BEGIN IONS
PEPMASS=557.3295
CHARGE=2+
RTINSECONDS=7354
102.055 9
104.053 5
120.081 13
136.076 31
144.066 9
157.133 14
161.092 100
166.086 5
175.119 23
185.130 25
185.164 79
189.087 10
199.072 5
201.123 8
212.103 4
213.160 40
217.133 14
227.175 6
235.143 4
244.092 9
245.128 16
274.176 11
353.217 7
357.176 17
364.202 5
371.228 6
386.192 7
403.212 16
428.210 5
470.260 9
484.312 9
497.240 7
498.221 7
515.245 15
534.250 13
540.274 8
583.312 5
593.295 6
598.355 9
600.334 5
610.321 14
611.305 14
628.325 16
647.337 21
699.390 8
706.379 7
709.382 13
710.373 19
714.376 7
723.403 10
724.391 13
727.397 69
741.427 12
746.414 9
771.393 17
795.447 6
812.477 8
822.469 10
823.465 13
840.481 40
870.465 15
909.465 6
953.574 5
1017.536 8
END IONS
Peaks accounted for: [(161.092, "y2 +AA"), (274.176, "y3 +L"), (213.160, "b2 +LV"), (371.228, "b4 +SA"), (484.312, "b5 +L"), (598.355, "b6 +N"), (727.397, "b7 +E"), (840.481, "b8 +I"), (353.217, "b4-H2O"), (709.382, "b7-H2O"), (710.373, "b7-NH3"), (822.469, "b8-H2O"), (185.164, "a2"), (157.133, "internal AL-CO"), (185.130, "internal AL"), (227.175, "internal IL"), (244.092, "internal NE"), (357.176, "internal LNE"), (428.210, "internal ALNE"), (470.260, "internal LNEI"), (102.055, "immonium E")]
Candidate: LVSALNEILAA - near certain, 99%
Modified residues: none | Molecular formula: C50H88N12O16 | Mass error: +0.3 ppm | Bond coverage: 7 of 10 | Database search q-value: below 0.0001 | Protein match: Histidinol-phosphate aminotransferase (hisC, Q1MAC6) | Location: 343-353 | Protein's organism: Rhizobium johnstonii | Order not shown by the fragments: L1-V2, S3-A4
Probable second peptide in the scan: DTAGDDALYVLMPMR (3+, m/z 556.60): y1 175.119, y3 403.212, y4 534.250, y5 647.337, y7 909.465

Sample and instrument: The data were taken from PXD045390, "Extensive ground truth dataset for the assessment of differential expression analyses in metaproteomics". The digest was prepared with trypsin. Which instrument and fragmentation? Orbitrap Exploris 480 and HCD.